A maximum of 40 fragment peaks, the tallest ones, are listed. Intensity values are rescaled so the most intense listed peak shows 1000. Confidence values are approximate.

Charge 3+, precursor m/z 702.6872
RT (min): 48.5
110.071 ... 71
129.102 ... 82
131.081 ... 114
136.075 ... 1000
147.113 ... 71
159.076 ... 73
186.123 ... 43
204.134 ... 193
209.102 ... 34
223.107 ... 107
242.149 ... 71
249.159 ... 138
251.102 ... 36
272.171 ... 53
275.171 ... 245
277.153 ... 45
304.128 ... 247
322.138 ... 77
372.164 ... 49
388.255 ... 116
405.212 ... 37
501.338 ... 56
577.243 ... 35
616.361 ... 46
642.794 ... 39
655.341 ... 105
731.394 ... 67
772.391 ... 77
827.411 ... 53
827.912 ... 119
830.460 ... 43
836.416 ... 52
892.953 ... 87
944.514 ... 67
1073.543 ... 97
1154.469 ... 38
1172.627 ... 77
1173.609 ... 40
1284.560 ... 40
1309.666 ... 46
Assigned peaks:
y1 +K 147.11
y2 +G 204.13
y3 +A 275.17
y4 +I 388.26
y5 +I 501.34
y6 +D 616.36
y7 +D 731.39
y8 +V 830.46
y9 +N 944.51
y10 +E 1073.54
y11 +V 1172.63
y12 +H 1309.67
y12++ 655.34
y14++ +YA 772.39
y15++ +Q 836.42
y16++ +L 892.95
b2 +AS 159.08
b3 +Y 322.14
y1-H2O 129.10
y2-H2O 186.12
y15-H2O++ 827.41
y15-NH3++ 827.91
b3-H2O 304.13
a2 131.08
internal AH 209.10
internal SY-CO 223.11
internal LQ 242.15
internal YL-CO 249.16
internal SY 251.10
internal YL 277.15
internal YAH 372.16
internal YLQ 405.21
immonium H 110.07
immonium Y 136.08
Possible sequences:
#1 ASYLQYAHVENVDDIIAGK, 99%
Mods: none | Elemental formula: C94H144N24O31 | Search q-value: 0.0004 | Specificity: one end was not made by the enzyme | Order taken from the database: A1-S2, Y6-A7

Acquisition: Digestion enzyme: trypsin. MS instrument: Q Exactive | fragmentation: HCD.